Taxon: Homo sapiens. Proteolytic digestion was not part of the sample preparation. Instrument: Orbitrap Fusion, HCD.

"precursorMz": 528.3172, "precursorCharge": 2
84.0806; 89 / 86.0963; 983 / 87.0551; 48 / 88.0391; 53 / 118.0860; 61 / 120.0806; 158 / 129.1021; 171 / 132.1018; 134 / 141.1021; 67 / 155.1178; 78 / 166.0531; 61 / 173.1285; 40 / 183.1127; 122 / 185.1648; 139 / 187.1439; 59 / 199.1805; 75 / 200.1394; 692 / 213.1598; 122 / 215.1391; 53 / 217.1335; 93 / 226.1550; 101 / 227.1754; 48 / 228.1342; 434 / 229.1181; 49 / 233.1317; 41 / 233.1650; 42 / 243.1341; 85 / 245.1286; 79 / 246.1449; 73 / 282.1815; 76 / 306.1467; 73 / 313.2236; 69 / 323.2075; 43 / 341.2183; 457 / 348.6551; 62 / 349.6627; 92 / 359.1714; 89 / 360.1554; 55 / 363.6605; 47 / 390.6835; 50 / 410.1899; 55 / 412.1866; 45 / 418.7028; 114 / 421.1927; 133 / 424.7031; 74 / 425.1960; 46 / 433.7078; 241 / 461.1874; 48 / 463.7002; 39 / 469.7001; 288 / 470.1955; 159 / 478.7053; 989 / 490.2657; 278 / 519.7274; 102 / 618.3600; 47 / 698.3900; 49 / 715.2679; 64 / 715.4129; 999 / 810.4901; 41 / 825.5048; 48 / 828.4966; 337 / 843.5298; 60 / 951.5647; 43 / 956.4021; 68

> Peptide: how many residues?
A total of 9 residues.

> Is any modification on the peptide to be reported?
The answer is no.

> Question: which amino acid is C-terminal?
Leucine or isoleucine, symbol L/I.

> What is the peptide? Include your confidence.
NLLPKPFNL [secure]

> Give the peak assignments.
K-NH3 immonium (84.0806); L/I immonium (86.0963); a1 (87.0551); F immonium (120.0806); y1 (132.1018); internal LL-CO (199.1805); a2 (200.1394); internal PF-CO (217.1335); internal PK (226.1550); internal LL (227.1754); b2 (228.1342); y2-NH3 (229.1181); internal PF (245.1286); y2 (246.1449); a3 (313.2236); b3-H2O (323.2075); b3 (341.2183); internal PFN (359.1714); y4 (490.2657); y5 (618.3600); y6-NH3 (698.3900); y6 (715.4129); b7 (810.4901); y7 (828.4966)

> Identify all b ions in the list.
b2, b3 and b7.

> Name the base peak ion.
m/z 715.4129 is y6: the last 6 residues (PKPFNL), charge 1+.